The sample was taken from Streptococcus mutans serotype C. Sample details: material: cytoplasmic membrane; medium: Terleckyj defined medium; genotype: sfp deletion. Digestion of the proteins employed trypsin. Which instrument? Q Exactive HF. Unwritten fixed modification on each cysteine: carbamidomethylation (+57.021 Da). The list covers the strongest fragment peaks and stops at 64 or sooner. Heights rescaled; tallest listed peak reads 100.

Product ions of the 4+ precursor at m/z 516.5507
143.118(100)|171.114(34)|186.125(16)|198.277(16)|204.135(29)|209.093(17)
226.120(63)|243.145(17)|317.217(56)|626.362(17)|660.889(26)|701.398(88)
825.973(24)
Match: AVNKVNVSLHTAKPGMVIGK, probability 90%
Modifications: none
Molecular formula: C91H159N27O25S
Calculated mass: 2062.1721 Da
Error: +0.8 ppm
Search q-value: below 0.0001
Protein match: Small ribosomal subunit protein uS3 (rpsC, P59186)
Residues: 59-78
Organism: Streptococcus mutans
Ions assigned: a2 (143.118) | b2 (171.114) | y2-H2O (186.125) | y2 (204.135) | int NK (243.145) | y3 (317.217) | b6 (626.362) | y13-H2O++ (660.889) | y7 (701.398) | y16++ (825.973)